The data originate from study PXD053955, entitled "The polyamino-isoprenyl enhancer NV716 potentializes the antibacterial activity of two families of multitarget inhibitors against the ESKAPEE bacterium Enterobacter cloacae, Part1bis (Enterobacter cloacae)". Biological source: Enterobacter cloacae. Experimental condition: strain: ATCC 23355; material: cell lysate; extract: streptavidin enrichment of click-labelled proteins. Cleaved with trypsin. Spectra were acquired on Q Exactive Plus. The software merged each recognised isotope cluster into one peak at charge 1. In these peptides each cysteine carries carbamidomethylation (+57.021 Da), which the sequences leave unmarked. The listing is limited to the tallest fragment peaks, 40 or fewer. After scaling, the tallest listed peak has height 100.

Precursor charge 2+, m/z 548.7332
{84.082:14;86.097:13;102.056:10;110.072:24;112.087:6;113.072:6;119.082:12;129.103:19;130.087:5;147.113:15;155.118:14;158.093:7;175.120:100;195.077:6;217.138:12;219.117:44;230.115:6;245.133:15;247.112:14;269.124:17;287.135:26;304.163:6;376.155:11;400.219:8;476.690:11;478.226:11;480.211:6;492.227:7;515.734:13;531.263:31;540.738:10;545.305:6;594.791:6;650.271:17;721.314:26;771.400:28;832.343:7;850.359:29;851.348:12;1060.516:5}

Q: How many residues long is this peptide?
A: Number of residues: 10.

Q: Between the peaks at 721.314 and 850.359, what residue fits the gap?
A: Gap of 129.045 observed, consistent with residue mass 129.043 for glutamate (E).

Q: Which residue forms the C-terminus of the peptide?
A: Arginine, written R.

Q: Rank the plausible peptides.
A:
- M[+15.9949]VEAGDTSDR 99%

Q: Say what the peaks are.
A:
immonium E: 102.06
immonium R-NH3: 112.09
y1-NH3: 158.09
y1: 175.12
a2: 219.12
b2: 247.11
b3: 376.16
y4: 478.23
y6: 650.27
y7: 721.31
y8-H2O: 832.34
y8: 850.36